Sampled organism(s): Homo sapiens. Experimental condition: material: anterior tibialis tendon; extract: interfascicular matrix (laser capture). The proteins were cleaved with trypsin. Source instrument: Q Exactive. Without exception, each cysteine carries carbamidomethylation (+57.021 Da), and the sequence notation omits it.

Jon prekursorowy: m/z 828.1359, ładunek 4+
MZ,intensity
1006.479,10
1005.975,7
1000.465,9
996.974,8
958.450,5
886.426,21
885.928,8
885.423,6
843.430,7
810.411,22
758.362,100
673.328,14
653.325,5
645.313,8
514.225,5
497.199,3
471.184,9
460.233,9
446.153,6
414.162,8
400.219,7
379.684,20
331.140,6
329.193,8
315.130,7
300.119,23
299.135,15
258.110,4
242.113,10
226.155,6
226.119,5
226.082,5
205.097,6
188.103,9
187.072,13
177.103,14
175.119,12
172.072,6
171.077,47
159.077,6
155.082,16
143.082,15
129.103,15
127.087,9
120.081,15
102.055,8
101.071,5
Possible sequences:
* GFSGLDGAKGDAGPAGPKGEPGSP[Oxidation]GENGAP[Oxidation]GQMGPR | 15%
* GFSGIDGAKGDAGPAGPKGEPGSP[Oxidation]GENGAP[Oxidation]GQMGPR | 15%
* GFSGLDGAKGDAGPAGPKGEP[Oxidation]GSPGENGAP[Oxidation]GQMGPR | 5%
Explained peaks (top candidate): imm Q = 101.071, imm E = 102.055, imm F = 120.081, internal GP-CO = 127.087, internal P[Oxidation]G-CO = 143.082, internal GP = 155.082, internal DA-CO = 159.077, internal P[Oxidation]G = 171.077, internal NG = 172.072, y1 = 175.119, a2 = 177.103, internal DA = 187.072, b2 = 205.097, internal AGP = 226.119, internal PK = 226.155, internal PGS = 242.113, internal GSP[Oxidation] = 258.110, internal P[Oxidation]GQ = 299.135, internal P[Oxidation]GE = 300.119, internal GSP[Oxidation]G = 315.130, y3 = 329.193, b4-H2O = 331.140, y7++ = 379.684, internal P[Oxidation]GEN = 414.162, y4 = 460.233, internal P[Oxidation]GENG = 471.184, y6 = 645.313, y7 = 758.362, b20++ = 885.423, b20++ M+1 = 885.928, y9 = 886.426, b23-H2O++ = 996.974, y10 = 1000.465, b23++ = 1005.975, b23++ M+1 = 1006.479